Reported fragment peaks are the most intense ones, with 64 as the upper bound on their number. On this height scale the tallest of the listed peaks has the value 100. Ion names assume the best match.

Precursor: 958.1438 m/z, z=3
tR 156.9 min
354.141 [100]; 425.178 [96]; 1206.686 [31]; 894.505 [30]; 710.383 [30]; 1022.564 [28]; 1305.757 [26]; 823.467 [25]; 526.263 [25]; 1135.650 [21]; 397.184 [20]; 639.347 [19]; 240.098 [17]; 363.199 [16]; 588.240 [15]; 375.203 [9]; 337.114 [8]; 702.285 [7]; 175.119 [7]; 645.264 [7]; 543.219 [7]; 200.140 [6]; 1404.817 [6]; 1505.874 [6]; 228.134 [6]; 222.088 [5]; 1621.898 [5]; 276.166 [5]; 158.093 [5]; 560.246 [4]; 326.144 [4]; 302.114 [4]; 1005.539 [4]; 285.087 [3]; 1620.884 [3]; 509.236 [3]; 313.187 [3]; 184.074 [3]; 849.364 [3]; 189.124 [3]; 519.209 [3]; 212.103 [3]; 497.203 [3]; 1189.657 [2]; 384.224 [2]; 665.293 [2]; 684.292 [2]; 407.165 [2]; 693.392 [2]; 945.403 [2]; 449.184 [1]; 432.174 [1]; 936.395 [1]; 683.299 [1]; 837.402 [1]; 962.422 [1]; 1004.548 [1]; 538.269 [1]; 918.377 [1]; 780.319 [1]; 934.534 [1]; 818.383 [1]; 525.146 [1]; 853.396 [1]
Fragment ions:
175.119  y1
276.166  y2
363.199  y3
526.263  y4
639.347  y5
710.383  y6
823.467  y7
894.505  y8
1022.564  y9
1135.650  y10
1206.686  y11
1305.757  y12
1404.817  y13
1505.874  y14
1620.884  y15
240.098  b2
354.141  b3
425.178  b4
588.240  b5
645.264  b6
702.285  b7
158.093  y1-NH3
509.236  y4-NH3
1004.548  y9-H2O
1005.539  y9-NH3
1189.657  y11-NH3
222.088  b2-H2O
337.114  b3-NH3
407.165  b4-H2O
918.377  b9-H2O
212.103  a2
326.144  a3
397.184  a4
560.246  a5
313.187  internal-ALQ
384.224  internal-ALQA
432.174  internal-STQD
1621.898  y15 13C
Putative peptide: (pyro)-QQNAYGGFSSTQDTVVALQALALYSTR, 99%
Modifications: cyclisation to pyroglutamate on the N-terminus | Molecular formula: C126H194N34O43 | Monoisotopic mass: 2871.4039 Da | Intensity explained: 89% | Residues whose order the peaks leave open: Q1-Q2, F8-Q12

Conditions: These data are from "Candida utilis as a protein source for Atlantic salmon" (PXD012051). The specimen is from Salmo salar. Recorded for this sample: material: blood plasma. Proteolytic enzyme: trypsin. The instrument in this experiment was Q Exactive.